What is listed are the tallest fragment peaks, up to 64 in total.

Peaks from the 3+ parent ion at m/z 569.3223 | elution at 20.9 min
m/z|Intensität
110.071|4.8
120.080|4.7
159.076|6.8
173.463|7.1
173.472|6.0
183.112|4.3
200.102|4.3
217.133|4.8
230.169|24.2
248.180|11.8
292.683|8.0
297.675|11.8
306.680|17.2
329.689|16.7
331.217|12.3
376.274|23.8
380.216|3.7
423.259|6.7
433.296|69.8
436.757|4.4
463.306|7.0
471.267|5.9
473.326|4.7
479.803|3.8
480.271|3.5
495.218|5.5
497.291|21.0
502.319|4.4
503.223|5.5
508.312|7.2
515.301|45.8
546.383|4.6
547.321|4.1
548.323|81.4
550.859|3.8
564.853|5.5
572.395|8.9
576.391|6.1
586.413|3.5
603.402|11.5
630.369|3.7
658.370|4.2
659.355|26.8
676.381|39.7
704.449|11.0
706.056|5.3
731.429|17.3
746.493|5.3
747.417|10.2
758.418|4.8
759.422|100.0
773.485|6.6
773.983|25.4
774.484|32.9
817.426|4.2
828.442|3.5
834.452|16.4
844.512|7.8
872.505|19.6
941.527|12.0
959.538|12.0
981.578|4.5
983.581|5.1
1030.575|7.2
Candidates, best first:
* [+229.1629]-TPSPFLSAQN[+0.9840]GK[+229.1629]	high
Monoisotopic mass: 1704.9452 Da | Precursor error: -0.1 ppm | Matched intensity: 65% | Protein match: ARF GTPase activator-like protein (CTHT_0038820, G0S3T9) | Position in protein: 187-198 | Organism: Chaetomium thermophilum | Measured neutral mass: 1704.945 Da | Order not shown by the fragments: P2-S3, P4-F5
Ion assignments: 376.274 is y1; 433.296 is y2; 548.323 is y3; 676.381 is y4; 747.417 is y5; 834.452 is y6; 331.217 is b1; 515.301 is b3; 759.422 is b5; 872.505 is b6; 959.538 is b7; 1030.575 is b8; 658.370 is y4-H2O; 659.355 is y4-NH3; 817.426 is y6-NH3; 497.291 is b3-H2O; 941.527 is b7-H2O; 731.429 is a5; 844.512 is a6; 159.076 is int SA; 200.102 is int AQ; 120.080 is immonium F; 230.169 is cleaved tag

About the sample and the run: The sample analysed here came from Thermochaetoides thermophila. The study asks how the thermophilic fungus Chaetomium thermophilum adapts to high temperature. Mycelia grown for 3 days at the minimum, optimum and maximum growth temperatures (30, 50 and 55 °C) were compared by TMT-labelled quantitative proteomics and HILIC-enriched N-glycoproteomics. Recorded for this sample: strain: CGMCC 3.17990; material: mycelium; medium: CCM medium; time: 3 days growth; temperature: 30, 50 and 55 °C mixed in one TMT set; fraction: 9. Proteolysis: trypsin. Instrument and fragmentation method: Q Exactive Plus, HCD.